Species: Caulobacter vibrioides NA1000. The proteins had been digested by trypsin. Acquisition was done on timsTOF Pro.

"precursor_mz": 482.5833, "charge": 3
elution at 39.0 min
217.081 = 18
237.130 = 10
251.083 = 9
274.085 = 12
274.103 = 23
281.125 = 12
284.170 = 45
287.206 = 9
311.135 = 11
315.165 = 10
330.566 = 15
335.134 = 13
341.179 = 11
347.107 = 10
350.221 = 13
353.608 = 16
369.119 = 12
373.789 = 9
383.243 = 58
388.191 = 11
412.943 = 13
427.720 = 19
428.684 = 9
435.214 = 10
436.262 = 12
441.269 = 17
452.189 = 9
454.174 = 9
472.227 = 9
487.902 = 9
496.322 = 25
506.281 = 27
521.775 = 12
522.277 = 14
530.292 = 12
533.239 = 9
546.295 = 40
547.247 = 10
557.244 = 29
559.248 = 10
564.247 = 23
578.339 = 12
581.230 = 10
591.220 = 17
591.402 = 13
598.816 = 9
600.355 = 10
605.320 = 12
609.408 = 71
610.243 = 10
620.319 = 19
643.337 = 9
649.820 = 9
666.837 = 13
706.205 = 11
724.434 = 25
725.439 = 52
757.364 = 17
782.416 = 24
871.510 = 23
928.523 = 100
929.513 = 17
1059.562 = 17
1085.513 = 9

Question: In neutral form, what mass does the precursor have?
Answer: The expression (m/z − 1.00728) × 3 evaluates to 1444.728 Da.

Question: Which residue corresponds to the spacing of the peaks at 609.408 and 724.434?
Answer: Subtraction gives 115.026, which matches the residue mass of aspartate (D) (115.027).

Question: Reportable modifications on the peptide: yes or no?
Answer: Negative.

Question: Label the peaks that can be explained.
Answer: y8 = 928.523 | y5 = 609.408 | y3 = 383.243 | y2 = 284.170 | b6-H2O = 557.244 | y4 = 496.322 | y6 = 724.434 | y7 = 871.510 | int GSE = 274.103 | int DLLV = 441.269 | y9 = 1059.562 | y9-NH3^2 isotope = 522.277 | y12^2 = 666.837 | int LVH = 350.221 | y7^2 = 436.262 | y9-NH3^2 = 521.775 | y9^2 = 530.292

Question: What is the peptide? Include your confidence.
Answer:
  IGSEMGFDLLVHK: 90%

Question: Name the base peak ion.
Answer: Peak at m/z 928.523, assigned y8: the last 8 residues (GFDLLVHK), charge 1+.

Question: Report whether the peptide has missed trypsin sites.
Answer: Missed cleavages: none.

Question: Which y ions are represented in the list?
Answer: y2, y3, y4, y5, y6, y7, y8, y9 and y12.